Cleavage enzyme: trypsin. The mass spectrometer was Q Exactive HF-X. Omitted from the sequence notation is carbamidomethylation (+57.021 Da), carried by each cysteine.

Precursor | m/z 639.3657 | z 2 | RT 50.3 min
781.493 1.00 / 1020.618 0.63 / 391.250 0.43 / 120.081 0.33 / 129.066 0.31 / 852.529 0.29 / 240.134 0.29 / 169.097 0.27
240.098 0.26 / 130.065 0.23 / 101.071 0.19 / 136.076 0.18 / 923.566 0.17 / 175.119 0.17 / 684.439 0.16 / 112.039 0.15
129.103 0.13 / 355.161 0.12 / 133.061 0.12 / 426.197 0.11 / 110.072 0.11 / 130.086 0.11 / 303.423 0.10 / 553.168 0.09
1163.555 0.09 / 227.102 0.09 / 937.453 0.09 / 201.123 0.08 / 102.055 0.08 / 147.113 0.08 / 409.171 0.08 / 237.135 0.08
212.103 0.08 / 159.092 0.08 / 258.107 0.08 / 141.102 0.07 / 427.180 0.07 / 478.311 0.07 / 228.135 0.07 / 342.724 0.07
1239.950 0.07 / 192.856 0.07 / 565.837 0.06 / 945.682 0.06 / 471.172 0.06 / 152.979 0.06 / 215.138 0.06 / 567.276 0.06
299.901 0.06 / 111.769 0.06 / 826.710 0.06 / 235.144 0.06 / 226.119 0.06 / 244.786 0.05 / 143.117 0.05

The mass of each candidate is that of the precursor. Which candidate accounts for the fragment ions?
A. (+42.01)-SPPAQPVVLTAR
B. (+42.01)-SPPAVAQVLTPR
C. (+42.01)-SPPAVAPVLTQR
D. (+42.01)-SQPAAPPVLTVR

D

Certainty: 0.99
Interpreted peaks:
m/z 175.12: y1
m/z 684.44: y6
m/z 342.72: y6++
m/z 781.49: y7
m/z 391.25: y7++
m/z 852.53: y8
m/z 923.57: y9
m/z 1020.62: y10
m/z 258.11: b2
m/z 355.16: b3
m/z 426.20: b4
m/z 565.84: y11-H2O++
m/z 240.10: b2-H2O
m/z 409.17: b4-NH3
m/z 102.06: a1
m/z 141.10: internal PA-CO
m/z 169.10: internal PA
m/z 201.12: internal TV
m/z 215.14: internal LT
m/z 226.12: internal QP
m/z 240.13: internal PAA
m/z 101.07: Q immonium